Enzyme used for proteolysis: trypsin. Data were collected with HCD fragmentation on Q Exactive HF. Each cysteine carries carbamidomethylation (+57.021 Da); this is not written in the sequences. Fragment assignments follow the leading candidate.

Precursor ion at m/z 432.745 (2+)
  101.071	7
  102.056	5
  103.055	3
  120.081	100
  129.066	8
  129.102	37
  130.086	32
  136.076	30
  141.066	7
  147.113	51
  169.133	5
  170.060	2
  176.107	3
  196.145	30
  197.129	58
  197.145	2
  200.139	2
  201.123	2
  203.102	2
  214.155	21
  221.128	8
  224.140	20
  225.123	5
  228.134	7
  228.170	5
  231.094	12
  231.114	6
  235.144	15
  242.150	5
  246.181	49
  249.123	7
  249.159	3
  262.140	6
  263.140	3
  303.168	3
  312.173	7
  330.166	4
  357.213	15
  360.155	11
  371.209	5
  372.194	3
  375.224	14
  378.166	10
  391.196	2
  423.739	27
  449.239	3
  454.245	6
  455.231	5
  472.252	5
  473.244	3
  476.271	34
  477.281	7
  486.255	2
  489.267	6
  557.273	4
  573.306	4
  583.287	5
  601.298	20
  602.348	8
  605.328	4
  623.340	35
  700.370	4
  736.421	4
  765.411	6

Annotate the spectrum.
imm F = 120.081, y1 = 147.113, y2 = 246.181, y1-H2O = 129.102, y5 = 623.340, y4 = 476.271, y1-NH3 = 130.086, precursor-H2O++ = 423.739, a2 = 214.155, b2-H2O = 224.140, b5-H2O = 601.298, y3-H2O = 357.213, y3 = 375.224, internal FTE-H2O = 360.155, internal FTE = 378.166, internal FT-CO = 221.128, a1 = 101.071, internal FT = 249.123, y5++ = 312.173, internal FT-H2O = 231.114, b3-H2O = 371.209, b2 = 242.150, b2-NH3 = 225.123, y2-H2O = 228.170, b4-H2O = 472.252, imm E = 102.056, y6 = 736.421, y5-H2O = 605.328, internal TEV = 330.166, b6-H2O = 700.370, y5-H2O++ = 303.168, b4-NH3 = 473.244, b3-NH3 = 372.194

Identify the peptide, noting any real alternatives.
QLFTEVK [confident]